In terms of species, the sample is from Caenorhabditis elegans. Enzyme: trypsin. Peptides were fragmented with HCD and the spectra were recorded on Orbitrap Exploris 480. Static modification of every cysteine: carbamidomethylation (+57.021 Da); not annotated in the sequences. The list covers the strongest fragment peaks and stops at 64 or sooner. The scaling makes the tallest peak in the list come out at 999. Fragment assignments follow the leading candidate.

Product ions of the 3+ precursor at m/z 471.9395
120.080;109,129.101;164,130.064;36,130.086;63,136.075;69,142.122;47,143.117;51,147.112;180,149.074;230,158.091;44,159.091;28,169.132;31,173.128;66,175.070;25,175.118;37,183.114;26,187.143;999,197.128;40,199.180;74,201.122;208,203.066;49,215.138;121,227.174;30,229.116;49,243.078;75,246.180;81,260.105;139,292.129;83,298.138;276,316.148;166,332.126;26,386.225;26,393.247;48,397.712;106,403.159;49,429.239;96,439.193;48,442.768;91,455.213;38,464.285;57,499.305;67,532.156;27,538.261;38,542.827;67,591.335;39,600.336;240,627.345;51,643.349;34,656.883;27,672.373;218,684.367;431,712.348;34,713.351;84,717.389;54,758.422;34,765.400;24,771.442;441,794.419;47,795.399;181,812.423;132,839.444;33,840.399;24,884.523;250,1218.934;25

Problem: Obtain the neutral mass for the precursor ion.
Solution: Using (m/z − 1.00728) × 3, the mass is 1412.797 Da.

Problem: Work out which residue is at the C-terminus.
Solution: Lysine, K.

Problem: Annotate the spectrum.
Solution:
147.112: y1
429.239: y4
672.373: y6
771.442: y7
386.225: y7++
884.523: y8
442.768: y8++
499.305: y9++
542.827: y10++
600.336: y11++
656.883: y12++
215.138: b2
129.101: y1-H2O
130.086: y1-NH3
591.335: y11-H2O++
197.128: b2-H2O
187.143: a2
173.128: int SL-CO
175.070: int DS-CO
199.180: int LI-CO
201.122: int SL
203.066: int DS
227.174: int LI
229.116: int ID
298.138: int IDS-H2O
316.148: int IDS

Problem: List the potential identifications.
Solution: TIDSLIVSRPGQK
Estimated confidence: 99%

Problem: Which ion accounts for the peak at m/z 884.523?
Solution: m/z 884.523 is identified as y8, representing the last 8 residues (IVSRPGQK), charge 1+.

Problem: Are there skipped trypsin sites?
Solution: Count: 0.

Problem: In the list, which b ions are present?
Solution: b2.